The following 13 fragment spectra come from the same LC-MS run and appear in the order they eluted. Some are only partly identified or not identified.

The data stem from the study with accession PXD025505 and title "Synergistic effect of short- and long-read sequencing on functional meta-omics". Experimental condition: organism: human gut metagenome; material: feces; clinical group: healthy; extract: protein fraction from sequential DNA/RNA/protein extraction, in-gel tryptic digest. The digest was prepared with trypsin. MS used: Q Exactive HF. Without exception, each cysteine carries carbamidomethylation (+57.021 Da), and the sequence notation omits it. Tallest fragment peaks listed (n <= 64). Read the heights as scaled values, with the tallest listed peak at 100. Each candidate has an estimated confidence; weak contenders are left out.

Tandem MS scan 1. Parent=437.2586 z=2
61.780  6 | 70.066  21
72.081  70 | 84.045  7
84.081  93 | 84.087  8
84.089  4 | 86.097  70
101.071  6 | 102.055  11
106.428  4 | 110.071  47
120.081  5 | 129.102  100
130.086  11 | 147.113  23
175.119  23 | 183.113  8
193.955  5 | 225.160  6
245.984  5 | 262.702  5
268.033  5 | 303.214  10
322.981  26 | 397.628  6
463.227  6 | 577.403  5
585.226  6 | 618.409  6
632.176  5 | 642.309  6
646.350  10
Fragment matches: none
Matches: no reliable match

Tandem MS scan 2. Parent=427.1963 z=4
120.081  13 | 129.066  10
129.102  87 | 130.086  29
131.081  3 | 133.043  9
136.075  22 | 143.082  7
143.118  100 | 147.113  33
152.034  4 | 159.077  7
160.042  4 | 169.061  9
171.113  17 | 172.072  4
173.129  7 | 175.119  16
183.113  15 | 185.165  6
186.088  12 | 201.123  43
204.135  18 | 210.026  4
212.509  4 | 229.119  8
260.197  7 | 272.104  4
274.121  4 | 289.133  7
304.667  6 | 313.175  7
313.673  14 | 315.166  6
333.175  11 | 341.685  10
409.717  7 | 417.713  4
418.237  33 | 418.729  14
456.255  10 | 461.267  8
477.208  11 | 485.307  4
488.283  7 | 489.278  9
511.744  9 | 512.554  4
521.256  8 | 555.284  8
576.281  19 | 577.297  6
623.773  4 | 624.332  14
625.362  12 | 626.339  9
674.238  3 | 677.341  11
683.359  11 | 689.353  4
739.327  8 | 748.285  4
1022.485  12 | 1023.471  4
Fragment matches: y1-H2O 129.10, y1-NH3 130.09, immonium C(cam) 133.04, a2 143.12, y1 147.11, b2 171.11, y2 204.14, y3-H2O 315.17, y3 333.18, y4 461.27, y14^3 512.55, y11^2 623.77, y6 677.34
Matches:
1. GIASMHCSANTDKEGK 90%
Calculated monoisotopic mass: 1704.7560 Da
Cleavages seen: 7 of 15
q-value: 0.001

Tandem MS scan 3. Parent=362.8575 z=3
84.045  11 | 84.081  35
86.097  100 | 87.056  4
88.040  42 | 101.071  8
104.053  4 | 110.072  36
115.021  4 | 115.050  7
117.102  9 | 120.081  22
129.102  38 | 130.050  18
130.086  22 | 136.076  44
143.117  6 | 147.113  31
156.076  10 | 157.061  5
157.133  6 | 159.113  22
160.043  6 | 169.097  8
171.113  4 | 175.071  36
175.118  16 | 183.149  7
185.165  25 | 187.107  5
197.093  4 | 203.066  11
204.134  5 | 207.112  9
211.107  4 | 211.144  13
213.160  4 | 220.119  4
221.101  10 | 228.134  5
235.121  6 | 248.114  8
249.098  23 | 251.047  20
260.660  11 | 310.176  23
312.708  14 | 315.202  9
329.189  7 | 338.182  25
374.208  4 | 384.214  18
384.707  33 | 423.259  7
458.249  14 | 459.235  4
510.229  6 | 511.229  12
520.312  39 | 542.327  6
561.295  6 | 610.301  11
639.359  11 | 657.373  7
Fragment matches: immonium Q-NH3 84.05, immonium K-NH3 84.08, immonium L/I 86.10, a1 88.04, immonium Q 101.07, immonium H 110.07, y1-H2O 129.10, y1-NH3 130.09, immonium Y 136.08, y1 147.11, internal SV-CO 159.11, internal SV-H2O 169.10, a2 175.07, internal PL-CO 183.15, internal SV 187.11, b2 203.07, internal PL 211.14, internal VQ 228.13, y4^2 260.66, y2 310.18, y5^2 329.19, internal PLY 374.21, y6-NH3^2 384.71, y3 423.26, y4 520.31, y5 657.37
Matches:
1. DSVQHPLYK 99%
Calculated monoisotopic mass: 1085.5506 Da
Cleavages seen: 6 of 8
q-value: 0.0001

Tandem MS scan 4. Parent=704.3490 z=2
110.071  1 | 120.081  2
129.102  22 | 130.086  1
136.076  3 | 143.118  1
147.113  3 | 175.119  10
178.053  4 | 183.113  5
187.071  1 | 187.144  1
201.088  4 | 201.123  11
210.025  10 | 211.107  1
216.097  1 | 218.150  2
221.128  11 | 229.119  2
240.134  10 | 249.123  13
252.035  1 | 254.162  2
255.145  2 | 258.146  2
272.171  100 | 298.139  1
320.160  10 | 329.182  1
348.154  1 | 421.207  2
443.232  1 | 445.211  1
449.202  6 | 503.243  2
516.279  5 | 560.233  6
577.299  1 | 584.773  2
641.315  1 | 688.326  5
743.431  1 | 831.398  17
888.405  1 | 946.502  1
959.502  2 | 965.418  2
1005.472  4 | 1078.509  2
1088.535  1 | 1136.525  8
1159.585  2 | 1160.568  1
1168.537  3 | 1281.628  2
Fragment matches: immonium F 120.08, y1 175.12, internal AE 201.09, a2 221.13, internal EK-H2O 240.13, b2 249.12, y2-H2O 254.16, y2-NH3 255.15, internal EK 258.15, y2 272.17, internal PAE 298.14, b3 320.16, internal AEK 329.18, internal FAE 348.15, a4 421.21, internal PAEF 445.21, b4 449.20, internal PAEFD 560.23, b5 577.30, y7 831.40, y8 959.50, y9 1088.54, b10 1136.53
Matches:
1. TFAEKPAEFDPR 99%
Calculated monoisotopic mass: 1406.6830 Da
Cleavages seen: 6 of 11
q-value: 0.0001

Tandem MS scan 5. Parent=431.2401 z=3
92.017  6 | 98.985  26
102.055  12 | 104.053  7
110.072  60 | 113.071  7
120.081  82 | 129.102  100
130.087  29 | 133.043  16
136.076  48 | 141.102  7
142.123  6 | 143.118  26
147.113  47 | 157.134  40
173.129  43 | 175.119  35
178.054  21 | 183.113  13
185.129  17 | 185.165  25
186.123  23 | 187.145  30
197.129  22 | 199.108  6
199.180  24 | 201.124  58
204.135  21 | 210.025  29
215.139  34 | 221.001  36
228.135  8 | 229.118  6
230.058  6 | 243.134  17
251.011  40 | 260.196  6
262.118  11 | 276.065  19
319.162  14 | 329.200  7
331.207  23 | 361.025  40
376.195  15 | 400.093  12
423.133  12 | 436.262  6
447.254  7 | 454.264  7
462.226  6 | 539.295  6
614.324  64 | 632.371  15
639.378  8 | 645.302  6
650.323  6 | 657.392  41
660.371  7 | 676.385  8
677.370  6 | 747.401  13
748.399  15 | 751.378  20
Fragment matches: immonium H 110.07, y1 175.12, a2 187.15, b2-H2O 197.13, b2 215.14, y3 331.21, y7^2 376.20, y10^2 539.30, y6 614.32, y7 751.38
Matches:
1. ITLNVHPADGVR 55%
Another precursor seems to contribute: CDFNVPLKDGK/3 at m/z 431.55, with y1 147.11, y2 204.14, b2 276.07, y3 319.16, b3 423.13, y4 447.25, y6 657.39

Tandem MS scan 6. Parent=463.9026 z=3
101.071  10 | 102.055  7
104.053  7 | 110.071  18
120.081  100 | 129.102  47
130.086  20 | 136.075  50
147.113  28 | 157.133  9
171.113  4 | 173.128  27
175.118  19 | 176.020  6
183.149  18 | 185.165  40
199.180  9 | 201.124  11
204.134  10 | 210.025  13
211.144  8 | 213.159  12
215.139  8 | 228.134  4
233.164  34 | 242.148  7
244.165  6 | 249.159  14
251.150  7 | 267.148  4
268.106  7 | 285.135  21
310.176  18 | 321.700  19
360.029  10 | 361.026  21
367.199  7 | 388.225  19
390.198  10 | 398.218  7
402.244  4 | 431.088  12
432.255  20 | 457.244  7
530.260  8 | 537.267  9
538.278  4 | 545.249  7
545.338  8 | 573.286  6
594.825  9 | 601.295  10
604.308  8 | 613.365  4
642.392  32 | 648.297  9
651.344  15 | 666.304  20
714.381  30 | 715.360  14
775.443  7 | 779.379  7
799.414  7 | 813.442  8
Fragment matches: immonium Q 101.07, b2-H2O^2 120.08, y1-H2O 129.10, y1-NH3 130.09, immonium Y 136.08, y1 147.11, y2 310.18, y3 457.24, b4 545.25, y4 604.31
Matches:
1. KQQCLQFFYK 65%

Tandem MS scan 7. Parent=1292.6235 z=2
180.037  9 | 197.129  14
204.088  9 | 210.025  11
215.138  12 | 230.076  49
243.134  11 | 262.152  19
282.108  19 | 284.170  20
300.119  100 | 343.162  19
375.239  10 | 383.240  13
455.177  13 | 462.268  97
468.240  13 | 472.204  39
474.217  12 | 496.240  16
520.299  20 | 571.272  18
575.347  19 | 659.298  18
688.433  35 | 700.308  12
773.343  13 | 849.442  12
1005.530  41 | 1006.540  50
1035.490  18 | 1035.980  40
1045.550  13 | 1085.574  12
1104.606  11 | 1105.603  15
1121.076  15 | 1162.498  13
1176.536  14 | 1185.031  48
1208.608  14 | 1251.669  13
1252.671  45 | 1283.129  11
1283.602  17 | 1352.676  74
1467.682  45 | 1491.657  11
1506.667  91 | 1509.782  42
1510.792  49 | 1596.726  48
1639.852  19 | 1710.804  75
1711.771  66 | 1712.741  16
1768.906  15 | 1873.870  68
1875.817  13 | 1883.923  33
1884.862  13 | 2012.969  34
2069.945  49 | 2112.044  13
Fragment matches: none
Matches: unidentified

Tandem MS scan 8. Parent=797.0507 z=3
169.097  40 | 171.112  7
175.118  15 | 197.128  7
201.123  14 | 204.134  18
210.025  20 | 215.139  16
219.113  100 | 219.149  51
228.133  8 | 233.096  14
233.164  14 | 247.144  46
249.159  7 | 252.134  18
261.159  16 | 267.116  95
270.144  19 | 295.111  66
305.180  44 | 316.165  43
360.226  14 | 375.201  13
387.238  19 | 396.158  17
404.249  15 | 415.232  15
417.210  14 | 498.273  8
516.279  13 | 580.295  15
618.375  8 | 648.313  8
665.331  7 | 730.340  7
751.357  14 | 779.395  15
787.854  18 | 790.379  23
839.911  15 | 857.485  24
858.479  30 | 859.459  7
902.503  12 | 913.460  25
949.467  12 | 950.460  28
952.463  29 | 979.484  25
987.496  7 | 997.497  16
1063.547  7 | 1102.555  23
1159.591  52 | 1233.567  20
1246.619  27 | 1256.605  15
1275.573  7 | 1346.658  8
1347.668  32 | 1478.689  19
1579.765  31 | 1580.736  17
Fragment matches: y2 204.13, internal TPA-H2O 252.13, a2 267.12, internal TPA 270.14, b2 295.11, y3 305.18, internal PAF 316.17, b3 396.16, y4 404.25, internal PAFV 415.23, internal TPAF 417.21, internal PAFVT 516.28, y10^2 580.30, y6 618.38, y12-H2O^2 665.33, y14^2 790.38, y15^2 839.91, y8 902.50, y16^2 913.46, y18^2 997.50, y10 1159.59, y11 1246.62, y12 1347.67, y13 1478.69, y14 1579.77
Matches:
1. YMTPAFVTMTSPCHFTLVTGK 99%
Calculated monoisotopic mass: 2388.1316 Da
Cleavages seen: 14 of 20
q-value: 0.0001

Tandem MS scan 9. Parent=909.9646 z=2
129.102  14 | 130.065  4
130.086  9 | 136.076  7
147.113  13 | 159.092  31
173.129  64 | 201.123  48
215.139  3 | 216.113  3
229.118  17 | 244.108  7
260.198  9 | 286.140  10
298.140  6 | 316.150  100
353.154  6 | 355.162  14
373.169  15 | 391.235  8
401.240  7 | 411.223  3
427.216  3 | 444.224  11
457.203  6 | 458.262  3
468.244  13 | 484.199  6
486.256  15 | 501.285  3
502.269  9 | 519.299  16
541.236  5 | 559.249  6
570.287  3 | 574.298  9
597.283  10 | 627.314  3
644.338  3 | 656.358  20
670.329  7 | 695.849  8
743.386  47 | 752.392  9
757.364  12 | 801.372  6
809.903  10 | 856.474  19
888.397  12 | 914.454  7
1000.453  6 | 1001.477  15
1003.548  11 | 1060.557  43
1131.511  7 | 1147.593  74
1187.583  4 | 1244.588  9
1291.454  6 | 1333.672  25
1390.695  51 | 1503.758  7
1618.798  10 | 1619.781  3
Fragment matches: y1-H2O 129.10, y1-NH3 130.09, y1 147.11, immonium W 159.09, a2 173.13, b2 201.12, internal GW-CO 216.11, internal ID 229.12, internal GW 244.11, y2 260.20, internal DLG 286.14, b3-H2O 298.14, b3 316.15, internal SHQ 353.15, y3 391.24, b4-H2O 411.22, internal LGWS 444.22, a5 458.26, b5-H2O 468.24, internal SHQM 484.20, b5 486.26, y4-H2O 501.29, y8^2 502.27, y4 519.30, y10^2 574.30, y5 656.36, y12^2 695.85, y6 743.39, y13^2 752.39, y14^2 809.90, y7 856.47, y8 1003.55, y9 1060.56, y10 1147.59, y11 1333.67, y12 1390.70, y13 1503.76, y14 1618.80
Matches:
1. SIDLGWSGFISHQMLK 99%
Calculated monoisotopic mass: 1817.9134 Da
Cleavages seen: 14 of 15
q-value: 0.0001

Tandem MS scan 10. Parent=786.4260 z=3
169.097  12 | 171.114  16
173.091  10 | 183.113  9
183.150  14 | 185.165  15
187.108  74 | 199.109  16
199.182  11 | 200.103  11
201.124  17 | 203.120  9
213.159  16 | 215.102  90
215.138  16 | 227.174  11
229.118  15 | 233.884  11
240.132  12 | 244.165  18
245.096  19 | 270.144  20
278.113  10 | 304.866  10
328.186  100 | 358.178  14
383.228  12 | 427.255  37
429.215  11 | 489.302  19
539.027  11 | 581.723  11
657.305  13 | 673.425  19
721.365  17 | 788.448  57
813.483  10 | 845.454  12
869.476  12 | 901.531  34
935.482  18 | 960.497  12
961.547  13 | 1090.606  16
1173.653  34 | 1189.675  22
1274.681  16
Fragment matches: internal AT 173.09, internal VL-CO 185.17, a2 187.11, internal LD-CO 201.12, internal VL 213.16, b2 215.10, internal IT 215.14, internal LD 229.12, internal PM(ox) 245.10, b3 328.19, internal PM(ox)L 358.18, b4 427.26, internal PM(ox)LA 429.22, y4 489.30, y6 673.43, y7 788.45, y8 901.53, y12 1173.65, y13 1274.68
Matches:
1. DVLVLDPM(ox)LATGGSAIDAITQIK 90%
Calculated monoisotopic mass: 2356.2560 Da
Cleavages seen: 9 of 22
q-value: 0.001

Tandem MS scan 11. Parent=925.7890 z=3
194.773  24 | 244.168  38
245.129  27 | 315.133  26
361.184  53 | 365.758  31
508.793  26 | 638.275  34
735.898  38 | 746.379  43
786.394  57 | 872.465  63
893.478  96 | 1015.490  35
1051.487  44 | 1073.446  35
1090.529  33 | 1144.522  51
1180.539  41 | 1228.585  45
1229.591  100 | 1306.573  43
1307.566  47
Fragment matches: none
Matches: no reliable match

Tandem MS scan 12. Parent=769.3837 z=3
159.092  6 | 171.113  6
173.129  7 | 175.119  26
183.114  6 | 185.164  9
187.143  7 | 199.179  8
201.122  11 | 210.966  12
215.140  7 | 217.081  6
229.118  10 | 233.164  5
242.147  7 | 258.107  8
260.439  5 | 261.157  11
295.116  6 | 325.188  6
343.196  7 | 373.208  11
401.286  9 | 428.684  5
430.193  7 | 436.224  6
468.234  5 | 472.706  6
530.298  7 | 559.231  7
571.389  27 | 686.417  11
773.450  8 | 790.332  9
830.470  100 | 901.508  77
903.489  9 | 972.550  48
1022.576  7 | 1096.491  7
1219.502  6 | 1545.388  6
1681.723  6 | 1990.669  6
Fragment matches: b2 171.11, y1 175.12, internal ID-CO 201.12, internal ID 229.12, internal AAD 258.11, y3 401.29, y5 571.39, y6 686.42, y7 773.45, y8 830.47, y9 901.51, y10 972.55
Matches:
1. GIDMEVM(ox)TAAADLAAGSDAVILR 50%
2. GIDM(ox)EVMTAAADLAAGSDAVILR 40%

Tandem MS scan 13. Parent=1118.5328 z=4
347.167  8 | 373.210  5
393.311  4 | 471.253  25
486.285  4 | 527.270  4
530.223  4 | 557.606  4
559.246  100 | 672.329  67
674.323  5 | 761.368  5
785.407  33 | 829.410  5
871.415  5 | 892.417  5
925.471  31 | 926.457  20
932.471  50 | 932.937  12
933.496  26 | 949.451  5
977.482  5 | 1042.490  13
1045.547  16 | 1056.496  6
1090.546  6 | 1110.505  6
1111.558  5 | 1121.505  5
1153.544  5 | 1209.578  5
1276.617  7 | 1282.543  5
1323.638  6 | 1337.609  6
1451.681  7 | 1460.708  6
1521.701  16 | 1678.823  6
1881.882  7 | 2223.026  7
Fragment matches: none
Matches: none found